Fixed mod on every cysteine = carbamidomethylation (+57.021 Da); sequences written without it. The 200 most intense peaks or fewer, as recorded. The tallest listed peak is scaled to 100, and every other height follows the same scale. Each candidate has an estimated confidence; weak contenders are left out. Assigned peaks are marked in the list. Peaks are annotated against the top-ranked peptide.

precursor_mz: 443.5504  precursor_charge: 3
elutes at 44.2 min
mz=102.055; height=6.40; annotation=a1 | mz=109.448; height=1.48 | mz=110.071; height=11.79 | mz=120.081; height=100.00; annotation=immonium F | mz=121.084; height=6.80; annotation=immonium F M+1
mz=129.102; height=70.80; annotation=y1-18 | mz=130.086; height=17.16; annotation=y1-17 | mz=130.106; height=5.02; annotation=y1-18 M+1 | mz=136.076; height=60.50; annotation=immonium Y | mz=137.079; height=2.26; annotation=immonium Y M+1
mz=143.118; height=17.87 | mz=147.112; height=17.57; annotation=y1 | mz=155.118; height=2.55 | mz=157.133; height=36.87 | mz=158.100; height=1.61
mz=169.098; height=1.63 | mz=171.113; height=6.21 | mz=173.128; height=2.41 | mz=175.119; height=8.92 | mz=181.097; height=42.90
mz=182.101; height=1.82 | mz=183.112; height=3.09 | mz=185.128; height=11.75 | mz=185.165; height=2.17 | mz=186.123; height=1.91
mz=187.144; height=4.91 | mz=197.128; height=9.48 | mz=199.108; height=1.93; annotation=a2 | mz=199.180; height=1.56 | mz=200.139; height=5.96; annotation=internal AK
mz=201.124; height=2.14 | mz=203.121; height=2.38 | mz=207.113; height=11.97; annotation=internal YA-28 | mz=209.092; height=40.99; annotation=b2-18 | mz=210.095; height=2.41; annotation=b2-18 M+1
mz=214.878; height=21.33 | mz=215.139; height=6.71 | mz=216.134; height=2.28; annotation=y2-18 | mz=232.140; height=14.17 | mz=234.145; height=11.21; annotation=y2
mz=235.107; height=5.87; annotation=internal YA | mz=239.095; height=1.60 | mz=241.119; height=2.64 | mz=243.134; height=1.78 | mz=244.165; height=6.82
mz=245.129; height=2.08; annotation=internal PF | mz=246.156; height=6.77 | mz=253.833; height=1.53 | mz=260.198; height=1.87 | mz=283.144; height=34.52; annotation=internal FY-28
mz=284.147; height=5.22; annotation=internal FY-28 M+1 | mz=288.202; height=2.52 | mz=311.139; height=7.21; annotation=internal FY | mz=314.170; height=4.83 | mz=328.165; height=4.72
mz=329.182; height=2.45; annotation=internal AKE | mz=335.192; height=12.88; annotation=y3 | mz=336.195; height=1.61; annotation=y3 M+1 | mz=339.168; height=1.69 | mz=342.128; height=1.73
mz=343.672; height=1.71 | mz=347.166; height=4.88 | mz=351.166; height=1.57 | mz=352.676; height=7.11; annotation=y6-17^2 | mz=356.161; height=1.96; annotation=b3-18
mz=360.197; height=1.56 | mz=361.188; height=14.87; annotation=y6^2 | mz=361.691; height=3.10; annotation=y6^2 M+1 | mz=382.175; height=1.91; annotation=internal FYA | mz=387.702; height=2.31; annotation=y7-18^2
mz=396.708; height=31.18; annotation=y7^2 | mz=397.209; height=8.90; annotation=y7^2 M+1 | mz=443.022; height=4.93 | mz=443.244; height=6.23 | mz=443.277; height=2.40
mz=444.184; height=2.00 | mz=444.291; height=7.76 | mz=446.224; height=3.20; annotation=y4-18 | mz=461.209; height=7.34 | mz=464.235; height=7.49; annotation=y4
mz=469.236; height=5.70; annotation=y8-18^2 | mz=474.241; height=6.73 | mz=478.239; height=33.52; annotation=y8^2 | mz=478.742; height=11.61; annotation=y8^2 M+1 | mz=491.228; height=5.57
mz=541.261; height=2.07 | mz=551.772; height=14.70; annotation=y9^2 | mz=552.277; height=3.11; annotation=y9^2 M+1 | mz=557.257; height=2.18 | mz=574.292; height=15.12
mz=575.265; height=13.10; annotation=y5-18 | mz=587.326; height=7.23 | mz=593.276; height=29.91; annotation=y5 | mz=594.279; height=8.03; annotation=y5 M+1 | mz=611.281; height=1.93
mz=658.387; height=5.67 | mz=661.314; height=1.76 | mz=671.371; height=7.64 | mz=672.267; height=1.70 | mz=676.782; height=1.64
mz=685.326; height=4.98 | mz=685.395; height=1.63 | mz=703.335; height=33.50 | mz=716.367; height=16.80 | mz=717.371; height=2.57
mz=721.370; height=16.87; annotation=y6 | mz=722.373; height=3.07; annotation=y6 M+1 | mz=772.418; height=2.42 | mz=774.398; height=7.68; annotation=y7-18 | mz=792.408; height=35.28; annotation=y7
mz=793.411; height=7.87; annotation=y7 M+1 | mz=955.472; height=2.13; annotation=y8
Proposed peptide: EPFYAKEETSK
Certainty: 99%
Other possibilities: none
PTMs: none
Chemical formula: C60H89N13O21
Theoretical neutral mass: 1327.6296 Da
Precursor mass error: -0.2 ppm
Stretches of unproven order: E1-P2

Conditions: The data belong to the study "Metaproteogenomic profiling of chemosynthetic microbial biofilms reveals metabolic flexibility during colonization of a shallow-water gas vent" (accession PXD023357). The sample: organism: microbial mat metagenome (Epsilon- and Gammaproteobacteria); material: filamentous microbial biofilm; setting: shallow-water marine gas vent, about 3 m depth; extract: total protein, Laemmli buffer and urea, in-gel trypsin digest; method: label-free nanoLC-MS/MS, C18, Q Exactive HF, data-dependent acquisition. Proteins were cut into peptides with trypsin.